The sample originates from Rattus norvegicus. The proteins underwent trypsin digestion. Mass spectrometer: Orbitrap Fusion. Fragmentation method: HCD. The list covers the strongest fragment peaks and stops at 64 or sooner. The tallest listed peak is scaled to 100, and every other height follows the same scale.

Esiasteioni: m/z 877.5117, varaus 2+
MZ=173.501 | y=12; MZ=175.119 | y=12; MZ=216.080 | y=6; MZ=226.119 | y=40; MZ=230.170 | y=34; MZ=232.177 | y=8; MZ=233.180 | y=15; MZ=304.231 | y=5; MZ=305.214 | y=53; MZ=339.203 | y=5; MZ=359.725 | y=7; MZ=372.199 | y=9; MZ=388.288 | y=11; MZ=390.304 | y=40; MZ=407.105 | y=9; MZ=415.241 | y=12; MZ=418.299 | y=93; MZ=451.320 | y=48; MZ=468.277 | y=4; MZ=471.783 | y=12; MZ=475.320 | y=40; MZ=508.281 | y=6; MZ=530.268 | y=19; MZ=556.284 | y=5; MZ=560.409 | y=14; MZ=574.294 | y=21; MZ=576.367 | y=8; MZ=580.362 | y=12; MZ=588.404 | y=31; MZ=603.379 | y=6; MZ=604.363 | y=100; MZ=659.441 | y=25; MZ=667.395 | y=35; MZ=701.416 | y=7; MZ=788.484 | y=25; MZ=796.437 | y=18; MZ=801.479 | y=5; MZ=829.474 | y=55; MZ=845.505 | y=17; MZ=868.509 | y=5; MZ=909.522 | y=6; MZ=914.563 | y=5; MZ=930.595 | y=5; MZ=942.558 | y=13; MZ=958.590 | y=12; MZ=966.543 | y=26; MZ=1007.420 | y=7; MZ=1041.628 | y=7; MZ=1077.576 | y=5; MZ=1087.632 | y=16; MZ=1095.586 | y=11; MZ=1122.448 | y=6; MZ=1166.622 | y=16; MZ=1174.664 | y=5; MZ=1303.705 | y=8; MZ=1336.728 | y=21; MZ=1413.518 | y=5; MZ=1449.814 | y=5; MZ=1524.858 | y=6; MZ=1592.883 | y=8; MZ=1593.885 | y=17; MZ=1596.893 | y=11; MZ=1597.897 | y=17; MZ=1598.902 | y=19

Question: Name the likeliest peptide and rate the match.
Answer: (+304.21)-IGLAEGLESEK(+304.21)
Assignment confidence: very strong

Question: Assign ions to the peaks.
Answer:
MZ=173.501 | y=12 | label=?; MZ=175.119 | y=12 | label=?; MZ=216.080 | y=6 | label=?; MZ=226.119 | y=40 | label=?; MZ=230.170 | y=34 | label=?; MZ=232.177 | y=8 | label=?; MZ=233.180 | y=15 | label=?; MZ=304.231 | y=5 | label=?; MZ=305.214 | y=53 | label=intact tag; MZ=339.203 | y=5 | label=?; MZ=359.725 | y=7 | label=?; MZ=372.199 | y=9 | label=?; MZ=388.288 | y=11 | label=?; MZ=390.304 | y=40 | label=a1; MZ=407.105 | y=9 | label=?; MZ=415.241 | y=12 | label=?; MZ=418.299 | y=93 | label=b1; MZ=451.320 | y=48 | label=y1; MZ=468.277 | y=4 | label=?; MZ=471.783 | y=12 | label=?; MZ=475.320 | y=40 | label=b2; MZ=508.281 | y=6 | label=?; MZ=530.268 | y=19 | label=?; MZ=556.284 | y=5 | label=?; MZ=560.409 | y=14 | label=a3; MZ=574.294 | y=21 | label=?; MZ=576.367 | y=8 | label=?; MZ=580.362 | y=12 | label=y2; MZ=588.404 | y=31 | label=b3; MZ=603.379 | y=6 | label=?; MZ=604.363 | y=100 | label=?; MZ=659.441 | y=25 | label=b4; MZ=667.395 | y=35 | label=y3; MZ=701.416 | y=7 | label=?; MZ=788.484 | y=25 | label=b5; MZ=796.437 | y=18 | label=y4; MZ=801.479 | y=5 | label=?; MZ=829.474 | y=55 | label=?; MZ=845.505 | y=17 | label=b6; MZ=868.509 | y=5 | label=prec-H2O²⁺; MZ=909.522 | y=6 | label=y5; MZ=914.563 | y=5 | label=?; MZ=930.595 | y=5 | label=a7; MZ=942.558 | y=13 | label=?; MZ=958.590 | y=12 | label=b7; MZ=966.543 | y=26 | label=y6; MZ=1007.420 | y=7 | label=?; MZ=1041.628 | y=7 | label=?; MZ=1077.576 | y=5 | label=y7-H2O; MZ=1087.632 | y=16 | label=b8; MZ=1095.586 | y=11 | label=y7; MZ=1122.448 | y=6 | label=?; MZ=1166.622 | y=16 | label=y8; MZ=1174.664 | y=5 | label=b9; MZ=1303.705 | y=8 | label=b10; MZ=1336.728 | y=21 | label=y10; MZ=1413.518 | y=5 | label=?; MZ=1449.814 | y=5 | label=?; MZ=1524.858 | y=6 | label=?; MZ=1592.883 | y=8 | label=?; MZ=1593.885 | y=17 | label=?; MZ=1596.893 | y=11 | label=?; MZ=1597.897 | y=17 | label=?; MZ=1598.902 | y=19 | label=?

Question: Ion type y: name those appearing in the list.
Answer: y1, y2, y3, y4, y5, y6, y7, y8 and y10.

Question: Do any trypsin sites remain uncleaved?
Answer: It has none.

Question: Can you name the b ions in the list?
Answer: b1, b2, b3, b4, b5, b6, b7, b8, b9 and b10.